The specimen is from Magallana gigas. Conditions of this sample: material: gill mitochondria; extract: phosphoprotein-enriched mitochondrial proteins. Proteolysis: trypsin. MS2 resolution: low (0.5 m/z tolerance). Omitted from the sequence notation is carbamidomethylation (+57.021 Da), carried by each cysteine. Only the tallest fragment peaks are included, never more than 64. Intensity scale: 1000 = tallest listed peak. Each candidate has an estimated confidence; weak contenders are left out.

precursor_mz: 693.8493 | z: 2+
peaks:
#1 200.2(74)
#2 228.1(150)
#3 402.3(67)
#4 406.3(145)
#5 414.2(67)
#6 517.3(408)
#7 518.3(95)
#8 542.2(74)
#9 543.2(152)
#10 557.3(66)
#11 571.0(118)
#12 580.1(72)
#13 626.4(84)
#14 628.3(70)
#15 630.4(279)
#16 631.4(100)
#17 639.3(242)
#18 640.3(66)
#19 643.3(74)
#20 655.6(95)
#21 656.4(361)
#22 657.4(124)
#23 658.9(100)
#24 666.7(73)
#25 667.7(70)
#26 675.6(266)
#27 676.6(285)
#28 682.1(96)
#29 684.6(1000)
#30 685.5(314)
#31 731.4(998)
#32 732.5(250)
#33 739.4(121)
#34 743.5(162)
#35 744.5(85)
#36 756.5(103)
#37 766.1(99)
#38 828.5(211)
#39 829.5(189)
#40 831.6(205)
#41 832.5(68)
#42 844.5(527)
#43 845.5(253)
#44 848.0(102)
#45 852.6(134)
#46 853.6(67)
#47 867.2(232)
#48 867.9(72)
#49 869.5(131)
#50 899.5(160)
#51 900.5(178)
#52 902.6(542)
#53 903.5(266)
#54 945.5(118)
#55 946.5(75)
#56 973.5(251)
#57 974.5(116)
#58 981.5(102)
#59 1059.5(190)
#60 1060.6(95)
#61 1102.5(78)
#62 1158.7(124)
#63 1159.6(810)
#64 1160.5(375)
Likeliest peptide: NIGEELPEVGMAK (prob. 99%)
Formula: C59H99N15O21S
Theoretical neutral mass: 1385.6861 Da
Error: -1.5 ppm
Matched intensity: 48%
Bond coverage: 6 of 12
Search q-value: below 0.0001
Protein match: LIM domain and actin-binding protein 1 (CGI_10012729, K1QT91)
Residues: 651-663
Species: Magallana gigas
Neutral mass: 1385.684 Da
Residues the ladder does not order: N1-I2, P7-V9, G10-K13
Labelled peaks:
y4 406.3
y7 731.4
y8 844.5
y9 973.5
y10 1102.5
y11 1159.6
b2 228.1
b4 414.2
b5 543.2
b6 656.4
b9 981.5
b6-NH3 639.3
p-H2O(2+) 684.6
b6-NH3 M+1 640.3
b6 M+1 657.4
y7 M+1 732.5
y8 M+1 845.5
y9 M+1 974.5
y11 M+1 1160.5